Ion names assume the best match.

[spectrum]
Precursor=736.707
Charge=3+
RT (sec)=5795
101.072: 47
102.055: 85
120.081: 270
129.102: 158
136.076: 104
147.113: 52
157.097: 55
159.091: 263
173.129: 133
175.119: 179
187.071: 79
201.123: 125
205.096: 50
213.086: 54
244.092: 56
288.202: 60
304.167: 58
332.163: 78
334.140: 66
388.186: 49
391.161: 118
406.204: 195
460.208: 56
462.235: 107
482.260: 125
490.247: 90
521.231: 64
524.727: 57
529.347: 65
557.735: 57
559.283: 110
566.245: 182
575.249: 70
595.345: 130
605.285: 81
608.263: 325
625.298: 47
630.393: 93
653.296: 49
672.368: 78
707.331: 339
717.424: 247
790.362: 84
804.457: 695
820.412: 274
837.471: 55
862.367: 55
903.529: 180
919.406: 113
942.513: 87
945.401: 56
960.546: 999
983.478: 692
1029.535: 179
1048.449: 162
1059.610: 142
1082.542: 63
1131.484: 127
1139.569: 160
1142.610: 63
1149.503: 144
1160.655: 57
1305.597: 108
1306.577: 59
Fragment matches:
m/z 175.119: y1 +R
m/z 288.202: y2 +I
m/z 529.347: y4 +QL
m/z 630.393: y5 +T
m/z 717.424: y6 +S
m/z 804.457: y7 +S
m/z 903.529: y8 +V
m/z 960.546: y9 +G
m/z 1059.610: y10 +V
m/z 1160.655: y11 +T
m/z 490.247: b3 +WFR
m/z 605.285: b4 +N[Deamidated]
m/z 790.362: b6 +GQ
m/z 919.406: b7 +E
m/z 460.208: b7++
m/z 1048.449: b8 +E
m/z 524.727: b8++
m/z 1149.503: b9 +T
m/z 575.249: b9++
m/z 1305.597: b11 +VG
m/z 653.296: b11++
m/z 1131.484: b9-H2O
m/z 566.245: b9-H2O++
m/z 129.102: internal VG-CO
m/z 157.097: internal VG
m/z 173.129: internal TV-CO
m/z 201.123: internal TV
m/z 101.072: Q immonium
m/z 102.055: E immonium
m/z 120.081: F immonium
m/z 159.091: W immonium
Candidates, best first:
1) WFRN[Deamidated]GQEETVGVSSTQLIR (fairly high, 95%)
Modifications: deamidation on N4
Formula: C96H150N28O32
Intensity explained: 56%
Cleavages seen: 14 of 18
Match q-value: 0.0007
Neutral mass: 2207.099 Da
Order taken from the database: W1-R3, G5-Q6, Q16-L17

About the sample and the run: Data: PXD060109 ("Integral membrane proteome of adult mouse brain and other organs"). Sample: Mus musculus. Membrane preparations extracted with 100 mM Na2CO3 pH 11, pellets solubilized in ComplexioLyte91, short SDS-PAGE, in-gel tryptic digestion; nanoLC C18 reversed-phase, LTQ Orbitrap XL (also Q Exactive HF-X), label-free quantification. Conditions of this sample: genotype: wild type; material: spleen; extract: integral membrane fraction (carbonate-extracted); time: adult. Enzymatic digestion was performed using trypsin.